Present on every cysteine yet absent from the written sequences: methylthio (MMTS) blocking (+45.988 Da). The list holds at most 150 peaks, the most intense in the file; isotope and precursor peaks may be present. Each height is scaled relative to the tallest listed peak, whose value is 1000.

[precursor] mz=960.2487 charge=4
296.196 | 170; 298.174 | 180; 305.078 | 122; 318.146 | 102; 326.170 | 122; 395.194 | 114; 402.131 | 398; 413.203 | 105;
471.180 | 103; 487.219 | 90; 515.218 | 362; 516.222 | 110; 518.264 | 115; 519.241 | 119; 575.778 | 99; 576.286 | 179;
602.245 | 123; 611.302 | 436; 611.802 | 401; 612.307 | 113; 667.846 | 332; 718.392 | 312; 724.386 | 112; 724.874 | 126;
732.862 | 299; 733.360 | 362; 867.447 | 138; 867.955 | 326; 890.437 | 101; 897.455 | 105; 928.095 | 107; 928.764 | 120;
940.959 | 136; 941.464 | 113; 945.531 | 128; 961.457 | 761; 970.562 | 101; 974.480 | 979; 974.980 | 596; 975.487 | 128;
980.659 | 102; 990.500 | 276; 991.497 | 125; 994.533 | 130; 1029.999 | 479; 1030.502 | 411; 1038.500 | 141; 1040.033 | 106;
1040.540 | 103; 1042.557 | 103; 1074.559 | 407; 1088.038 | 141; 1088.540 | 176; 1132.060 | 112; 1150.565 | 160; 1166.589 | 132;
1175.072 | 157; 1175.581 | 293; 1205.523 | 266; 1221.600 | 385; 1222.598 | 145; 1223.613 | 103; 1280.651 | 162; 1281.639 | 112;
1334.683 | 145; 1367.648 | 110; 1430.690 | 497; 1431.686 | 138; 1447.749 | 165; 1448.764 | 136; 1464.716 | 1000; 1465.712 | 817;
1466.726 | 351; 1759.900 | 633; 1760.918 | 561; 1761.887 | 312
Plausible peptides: {"AHVYTHEAAGLAILSQAM[Oxidation]VVPVVPSNGDYLTLEDIK": 0.90}
PTMs: oxidation on M18 | Explained intensity: 50% | Organism: Saccharomyces cerevisiae | Order not fixed by the main ion series: A1-G10, S15-A17, P21-V23, G27-D28, Y29-L30, L32-K36
Interpreted peaks:
m/z 718.392: y6
m/z 994.533: y8
m/z 1166.589: y10
m/z 1280.651: y11
m/z 1367.648: y12
m/z 1464.716: y13
m/z 732.862: y13++
m/z 1759.900: y16
m/z 519.241: b10++
m/z 1150.565: b11
m/z 575.778: b11++
m/z 1221.600: b12
m/z 611.302: b12++
m/z 1334.683: b13
m/z 667.846: b13++
m/z 1447.749: b14
m/z 724.386: b14++
m/z 867.447: b17++
m/z 940.959: b18++
m/z 990.500: b19++
m/z 1040.033: b20++
m/z 1074.559: b31+++
m/z 296.196: VVP internal
m/z 318.146: AM[Oxidation]V internal
m/z 471.180: PSNGD internal
m/z 611.802: b12++ iso1
m/z 612.307: b12++ iso2
m/z 733.360: y13++ iso1
m/z 941.464: b18++ iso1
m/z 1040.540: b20++ iso1
m/z 1222.598: b12 iso1
m/z 1448.764: b14 iso1
m/z 1465.712: y13 iso1
m/z 1466.726: y13 iso2
m/z 1760.918: y16 iso1

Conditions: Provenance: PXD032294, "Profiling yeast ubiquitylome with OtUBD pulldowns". Taxon: Saccharomyces cerevisiae. Sample conditions: material: whole cell lysate, affinity pulldown eluate; medium: YPD; time: mid-exponential phase. The peptides result from digestion with trypsin. Instrument | Q Exactive.